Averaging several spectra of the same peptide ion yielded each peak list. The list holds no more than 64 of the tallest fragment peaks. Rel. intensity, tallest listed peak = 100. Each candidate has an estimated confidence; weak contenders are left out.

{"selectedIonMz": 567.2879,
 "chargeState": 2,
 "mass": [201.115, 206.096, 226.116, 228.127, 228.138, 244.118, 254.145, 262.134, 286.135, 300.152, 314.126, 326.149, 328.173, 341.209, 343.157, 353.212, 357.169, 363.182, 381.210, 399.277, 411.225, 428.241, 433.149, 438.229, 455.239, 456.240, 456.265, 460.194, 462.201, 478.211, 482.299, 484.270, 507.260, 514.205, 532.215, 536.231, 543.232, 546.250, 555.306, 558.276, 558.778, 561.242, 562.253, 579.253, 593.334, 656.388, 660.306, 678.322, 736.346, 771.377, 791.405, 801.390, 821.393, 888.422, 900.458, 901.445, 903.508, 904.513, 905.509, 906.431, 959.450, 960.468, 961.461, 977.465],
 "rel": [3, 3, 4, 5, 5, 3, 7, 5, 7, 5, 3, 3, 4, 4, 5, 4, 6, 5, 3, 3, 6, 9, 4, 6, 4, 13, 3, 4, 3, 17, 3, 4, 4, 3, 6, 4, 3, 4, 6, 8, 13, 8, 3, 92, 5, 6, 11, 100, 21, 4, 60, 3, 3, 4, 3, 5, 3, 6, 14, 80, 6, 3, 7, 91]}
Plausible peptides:
  GVADLVTDTDK, near certain
Chemical formula: C47H80N12O20
Monoisotopic mass: 1132.5612 Da
Cleavages seen: 8 of 10
Stretches of unproven order: G1-V2, D10-K11
Peak annotations: y2 = 262.134; int VAD = 286.135; int ADL = 300.152; b4 = 343.157; y3 = 363.182; a5 = 428.241; int TDTD = 433.149; b5-H2O = 438.229; b5 = 456.240; y4-H2O = 460.194; y4 = 478.211; b6 = 555.306; precursor-H2O^2+ = 558.276; y5-H2O = 561.242; y5-H2O iso1 = 562.253; y5 = 579.253; y6-H2O = 660.306; y6 = 678.322; b8 = 771.377; y7 = 791.405; y8-H2O = 888.422; y8 = 906.431; y9-H2O = 959.450; y9-H2O iso1 = 960.468; y9 = 977.465

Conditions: The sample was sourced from Zea mays. Ion dissociation was performed by CID.